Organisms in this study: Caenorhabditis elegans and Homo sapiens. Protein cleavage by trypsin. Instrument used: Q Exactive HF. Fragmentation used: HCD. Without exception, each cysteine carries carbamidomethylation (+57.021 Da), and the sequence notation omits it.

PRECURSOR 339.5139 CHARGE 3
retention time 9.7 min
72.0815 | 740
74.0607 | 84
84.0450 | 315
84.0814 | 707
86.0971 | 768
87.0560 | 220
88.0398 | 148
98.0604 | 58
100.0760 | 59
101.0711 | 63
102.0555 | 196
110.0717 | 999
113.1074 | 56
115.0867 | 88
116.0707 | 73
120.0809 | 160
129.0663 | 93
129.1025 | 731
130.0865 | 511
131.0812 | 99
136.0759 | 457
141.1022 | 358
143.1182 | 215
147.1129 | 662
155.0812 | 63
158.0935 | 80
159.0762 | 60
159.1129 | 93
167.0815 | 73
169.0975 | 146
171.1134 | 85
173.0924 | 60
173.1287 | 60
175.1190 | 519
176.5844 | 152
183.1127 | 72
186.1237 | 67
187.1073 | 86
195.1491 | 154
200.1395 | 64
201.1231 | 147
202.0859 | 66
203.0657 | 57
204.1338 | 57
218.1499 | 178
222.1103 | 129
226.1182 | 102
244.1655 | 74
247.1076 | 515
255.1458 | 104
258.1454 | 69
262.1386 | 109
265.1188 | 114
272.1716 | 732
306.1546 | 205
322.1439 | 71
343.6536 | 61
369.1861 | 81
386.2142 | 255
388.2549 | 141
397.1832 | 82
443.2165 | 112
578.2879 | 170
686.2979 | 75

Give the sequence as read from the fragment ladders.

In neutral form, the 3+ precursor at m/z 339.5139 has a mass of 1015.520 Da.

Starting from water plus a proton (19.018), the y series reads from the C-terminus:
y1 147.1129: +128.0951 = K
y2 218.1499: +71.0370 = A
y4 388.2549: +170.1050 = possibly A + V, or G + L/I
From the last y ion to the intact peptide (MH+): 628.27 = residues left unassigned

Series: b; read from: N-terminus; start: a proton (1.007):
b1 98.0604: +97.0531 = a mass that would fit P
b2 169.0975: +71.0371 = A
b3 306.1546: +137.0571 = H
b4 443.2165: +137.0619 = H
b? 686.2979: +243.0814 = possibly D + Q, or E + N, or G + W
(MH+ - H2O) less the final b ion: 312.22 = a mass that would fit R + R

From b 443.2165, y 388.2549 and the neutral mass: 186.06 = possibly W, or A + D, or E + G
From b 686.2979, y 388.2549 and the neutral mass: 57.02 = G
From b 686.2979, y 218.1499 and the neutral mass: 113.09 = L/I

Together the steps give {97.0531}AHH{186.06}GLAK, with each open stretch written as its mass. I and L are not distinguished.

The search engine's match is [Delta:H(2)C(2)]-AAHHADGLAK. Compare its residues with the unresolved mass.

97.0531 = [Delta:H(2)C(2)]-A (calculated 97.053)
186.06 = AD (calculated 186.064)
The whole peptide comes to 1015.520 Da, against 1015.520 measured.

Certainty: 85%
Peak annotations:
147.1129 y1+
74.0607 y1++
218.1499 y2+
388.2549 y4+
98.0604 b1+
169.0975 b2+
306.1546 b3+
443.2165 b4+
222.1103 b4++
686.2979 b7+
343.6536 b7++
129.1025 y1-H2O+
130.0865 y1-NH3+
200.1395 y2-H2O+
201.1231 y2-NH3+
141.1022 a2+
84.0814 imm K-NH3
86.0971 imm L/I
88.0398 imm D
110.0717 imm H